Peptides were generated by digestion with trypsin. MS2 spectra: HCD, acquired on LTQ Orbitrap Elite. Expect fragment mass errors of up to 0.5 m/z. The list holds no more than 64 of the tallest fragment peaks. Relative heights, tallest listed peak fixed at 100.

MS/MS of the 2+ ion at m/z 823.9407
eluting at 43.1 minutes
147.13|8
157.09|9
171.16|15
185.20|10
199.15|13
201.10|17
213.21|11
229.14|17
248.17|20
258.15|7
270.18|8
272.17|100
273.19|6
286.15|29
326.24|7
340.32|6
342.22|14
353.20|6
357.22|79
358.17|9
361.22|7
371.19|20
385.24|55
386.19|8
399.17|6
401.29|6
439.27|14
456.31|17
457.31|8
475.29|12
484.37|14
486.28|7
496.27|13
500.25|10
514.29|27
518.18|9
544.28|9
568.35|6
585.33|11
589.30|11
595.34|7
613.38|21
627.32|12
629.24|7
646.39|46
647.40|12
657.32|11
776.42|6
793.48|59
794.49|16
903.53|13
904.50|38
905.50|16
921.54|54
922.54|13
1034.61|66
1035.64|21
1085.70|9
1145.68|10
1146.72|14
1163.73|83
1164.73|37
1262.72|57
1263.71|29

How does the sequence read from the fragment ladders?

The precursor sits at m/z 823.9407 with charge 2+, so the neutral mass is 1645.867 Da.

y ladder, read from the C-terminal end, beginning with water plus a proton (19.018):
y1 147.13: +128.11 = K/Q
y2 248.17: +101.04 = T
y3 361.22: +113.05 = L/I
y4 475.29: +114.07 = N
y5 589.30: +114.01 = N
y6 646.39: +57.09 = G
y7 793.48: +147.09 = F
y8 921.54: +128.06 = K/Q
y9 1034.61: +113.07 = L/I
y10 1163.73: +129.12 = E
y11 1262.72: +98.99 = V
MH+ minus the last y ion: 384.15 = a gap, not read here

b-ion ladder, read starting at the N-terminus, from a single proton (1.007):
b? 157.09: +156.08 = maybe R, or G + V; order not shown
b? 272.17: +115.08 = D
b? 385.24: +113.07 = L/I
b? 484.37: +99.13 = V
b? 613.38: +129.01 = E

Result: <156.08>DLVEL(K/Q)FGNNLT(K/Q), incomplete where a mass is shown. Leu and Ile weigh the same, so both are written L.

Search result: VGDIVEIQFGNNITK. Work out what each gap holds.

156.08: VG, 156.090 by calculation
Peptide mass: 1645.868 Da (calculated).

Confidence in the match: near certain
Fragment annotation: 147.13 = y1, 157.09 = b2, 248.17 = y2, 272.17 = b3, 357.22 = a4, 361.22 = y3, 385.24 = b4, 386.19 = b4 isotope, 456.31 = a5, 475.29 = y4, 484.37 = b5, 585.33 = a6, 589.30 = y5, 595.34 = b6-H2O, 613.38 = b6, 629.24 = y6-NH3, 646.39 = y6, 647.40 = y6 isotope, 776.42 = y7-NH3, 793.48 = y7, 794.49 = y7 isotope, 903.53 = y8-H2O, 904.50 = y8-NH3, 905.50 = y8-NH3 isotope, 921.54 = y8, 922.54 = y8 isotope, 1034.61 = y9, 1035.64 = y9 isotope, 1145.68 = y10-H2O, 1146.72 = y10-NH3, 1163.73 = y10, 1164.73 = y10 isotope, 1262.72 = y11, 1263.71 = y11 isotope